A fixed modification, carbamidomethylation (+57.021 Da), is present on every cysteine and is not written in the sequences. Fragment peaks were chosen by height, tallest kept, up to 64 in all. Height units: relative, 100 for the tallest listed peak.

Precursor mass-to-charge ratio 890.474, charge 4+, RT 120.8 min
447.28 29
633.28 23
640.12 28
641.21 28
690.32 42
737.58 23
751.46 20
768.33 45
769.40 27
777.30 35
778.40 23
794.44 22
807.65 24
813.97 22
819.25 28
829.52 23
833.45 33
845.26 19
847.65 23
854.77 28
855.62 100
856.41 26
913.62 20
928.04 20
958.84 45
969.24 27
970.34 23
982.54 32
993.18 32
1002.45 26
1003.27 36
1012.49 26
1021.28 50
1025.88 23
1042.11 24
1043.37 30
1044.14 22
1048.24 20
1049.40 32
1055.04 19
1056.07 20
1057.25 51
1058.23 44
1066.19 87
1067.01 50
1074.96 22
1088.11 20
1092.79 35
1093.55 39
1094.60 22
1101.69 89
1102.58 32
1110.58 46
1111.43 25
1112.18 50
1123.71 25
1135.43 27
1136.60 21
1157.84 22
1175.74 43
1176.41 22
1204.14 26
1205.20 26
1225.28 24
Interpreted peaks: 768.33 y6, 982.54 y8 +TL, 1110.58 y9 +Q, 737.58 y12^2 +K[Label:13C(6)15N(2)]QV, 958.84 y16^2, 1002.45 y17^2 +S, 1066.19 y18^2 +Q, 1101.69 y19^2 +A, 1043.37 b19^2, 1175.74 b21^2 +K[Label:13C(6)15N(2)]Q, 1225.28 b22^2 +V, 751.46 y6-NH3, 913.62 b17-H2O^2, 769.40 y6 13C, 1111.43 y9 13C
Proposed peptide: LGELK[Label:13C(6)15N(2)]EQYSTSLAQSEAELK[Label:13C(6)15N(2)]QVQTLQDELQK[Label:13C(6)15N(2)]
Est. probability: 99%
Competing matches: none found
Mods: a heavy SILAC label on K5, a heavy SILAC label on K20 and a heavy SILAC label on K31
Molecular formula: C134[13C]18H252N34[15N]6O56
Calculated mass: 3557.8527 Da
Explained intensity: 29%
Bond coverage: 9 of 30
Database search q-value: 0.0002
Source protein: Microtubule-actin cross-linking factor 1, isoforms 1/2/3/4/5 (MACF1, Q9UPN3)
Protein positions: 3856-3886
Order not fixed by the main ion series: L1-L12, E16-L19, K20-Q21, T24-L25, Q26-K31

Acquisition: The sample originates from Homo sapiens. The sample: strain: RPE-1; material: cell lysate; extract: GFP nanotrap immunoprecipitation; silac channels: GFP (light), GFP-SNX3 (medium), GFP-SNX12 (heavy). Digestion enzyme: trypsin. The peptide ions were fragmented by CID; the mass spectrometer was LTQ Orbitrap Velos. Fragment tolerance: 0.5 m/z.